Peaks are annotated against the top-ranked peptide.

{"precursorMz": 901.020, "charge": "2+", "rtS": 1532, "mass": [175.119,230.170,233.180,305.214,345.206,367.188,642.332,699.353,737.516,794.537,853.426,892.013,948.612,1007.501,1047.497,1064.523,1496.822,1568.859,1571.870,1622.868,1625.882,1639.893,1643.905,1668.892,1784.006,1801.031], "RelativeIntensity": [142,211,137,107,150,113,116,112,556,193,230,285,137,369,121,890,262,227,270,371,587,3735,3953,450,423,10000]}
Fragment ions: 175.119 [y1+], 642.332 [y8+], 699.353 [y9+], 853.426 [y11+], 1007.501 [y13+], 1064.523 [y14+], 737.516 [b1+], 794.537 [b2+], 948.612 [b4+], 1047.497 [y14-NH3+], 892.013 [p-H2O++], 1801.031 [p+], 305.214 [whole tag]
Peptide: [+304.2071]-K[+304.2071]GPGPGGPGGAGGAR (0.90)
Monoisotopic mass: 1800.0252 Da | Intensity explained: 55% | From protein: Neurogranin (Nrgn, Q04940) | Position in protein: 54-68 | Observed mass: 1800.025 Da | Stretches of unproven order: P3-G4, P5-G6, P8-A14

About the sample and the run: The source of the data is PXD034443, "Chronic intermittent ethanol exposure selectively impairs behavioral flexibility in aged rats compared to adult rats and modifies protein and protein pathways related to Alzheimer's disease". The sample analysed here came from Rattus norvegicus. Sample conditions: material: hippocampus; time: aged (70 weeks old at start); tmt mix: ethanol gavage and water gavage rats; fraction: 14. Peptides were generated by digestion with trypsin. Instrument of acquisition: Q Exactive HF.